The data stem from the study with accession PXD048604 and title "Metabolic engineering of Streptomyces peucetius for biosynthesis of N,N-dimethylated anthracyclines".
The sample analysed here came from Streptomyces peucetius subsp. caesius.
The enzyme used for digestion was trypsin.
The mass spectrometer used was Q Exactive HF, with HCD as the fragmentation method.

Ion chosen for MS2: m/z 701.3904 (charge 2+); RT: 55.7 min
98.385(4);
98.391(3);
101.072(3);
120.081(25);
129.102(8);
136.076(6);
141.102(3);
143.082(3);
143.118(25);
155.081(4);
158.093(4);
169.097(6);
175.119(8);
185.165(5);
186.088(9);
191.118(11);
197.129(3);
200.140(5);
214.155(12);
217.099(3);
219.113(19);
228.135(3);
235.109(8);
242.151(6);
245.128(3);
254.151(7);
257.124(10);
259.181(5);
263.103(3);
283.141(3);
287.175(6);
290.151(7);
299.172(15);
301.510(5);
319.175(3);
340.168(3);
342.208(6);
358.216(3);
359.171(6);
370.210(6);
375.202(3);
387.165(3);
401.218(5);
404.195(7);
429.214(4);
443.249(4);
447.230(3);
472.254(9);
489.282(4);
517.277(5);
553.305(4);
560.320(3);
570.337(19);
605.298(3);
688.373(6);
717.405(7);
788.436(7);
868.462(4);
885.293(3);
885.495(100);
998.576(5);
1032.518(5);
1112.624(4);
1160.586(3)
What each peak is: 175.119 = y1 +R; 570.337 = y5; 717.405 = y6 +F; 788.436 = y7 +A; 885.495 = y8 +P; 443.249 = y8(2+); 998.576 = y9 +L; 1112.624 = y10 +N; 219.113 = b2 +FA; 290.151 = b3 +A; 404.195 = b4 +N; 517.277 = b5 +L; 158.093 = y1-17; 553.305 = y5-17; 868.462 = y8-17; 387.165 = b4-17; 191.118 = a2; 489.282 = a5; 141.102 = internal-PA-28; 143.082 = internal-AA; 169.097 = internal-PA; 186.088 = internal-AN; 200.140 = internal-NL-28; 228.135 = internal-NL; 245.128 = internal-FP; 257.124 = internal-AAN; 283.141 = internal-PAN; 299.172 = internal-ANL; 370.210 = internal-AANL; 120.081 = imm(F)
Call: FAANLPAFPANLR
Est. probability: 99%
Intensity explained: 63%
Bonds covered: 8 of 12
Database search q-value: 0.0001
From protein: 3-hydroxyacyl-CoA dehydrogenase NAD-binding domain-containing protein (OGH68_32585, A0ABY6IG40)
Residues: 233-245
Organism: Streptomyces peucetius